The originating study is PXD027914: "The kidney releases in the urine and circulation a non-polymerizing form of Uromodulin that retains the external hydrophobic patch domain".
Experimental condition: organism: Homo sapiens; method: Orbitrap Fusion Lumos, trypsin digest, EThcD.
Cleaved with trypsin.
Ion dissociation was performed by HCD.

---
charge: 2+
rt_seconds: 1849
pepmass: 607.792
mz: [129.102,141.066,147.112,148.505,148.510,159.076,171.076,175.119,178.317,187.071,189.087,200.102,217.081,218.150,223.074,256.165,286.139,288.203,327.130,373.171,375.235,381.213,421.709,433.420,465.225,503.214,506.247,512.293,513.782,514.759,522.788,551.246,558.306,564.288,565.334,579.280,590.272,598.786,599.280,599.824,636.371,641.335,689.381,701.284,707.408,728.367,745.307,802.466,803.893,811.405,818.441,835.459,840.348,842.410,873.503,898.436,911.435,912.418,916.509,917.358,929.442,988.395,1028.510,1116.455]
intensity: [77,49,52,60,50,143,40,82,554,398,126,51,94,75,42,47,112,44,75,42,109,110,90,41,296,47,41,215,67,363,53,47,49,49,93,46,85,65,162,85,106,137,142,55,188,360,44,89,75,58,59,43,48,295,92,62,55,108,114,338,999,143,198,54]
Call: GEVSNSEHSLR - near certain
Mods: none
Molecular formula: C48H79N17O20
Share of listed intensity explained: 57%
Bond coverage: 10 of 10
Neutral mass: 1213.569 Da
Cleavage: one end was not made by the enzyme
Residues whose order the peaks leave open: none
Fragment assignments: 175.119 y1, 288.203 y2, 375.235 y3, 512.293 y4, 641.335 y5, 728.367 y6, 842.410 y7, 421.709 y7(2+), 929.442 y8, 465.225 y8(2+), 1028.510 y9, 514.759 y9(2+), 579.280 y10(2+), 187.071 b2, 286.139 b3, 373.171 b4, 840.348 b8, 911.435 y8-H2O, 912.418 y8-NH3, 506.247 y9-NH3(2+), 159.076 a2, 598.786 parent-H2O(2+), 599.280 parent-NH3(2+), 189.087 internal SE-CO, 217.081 internal SE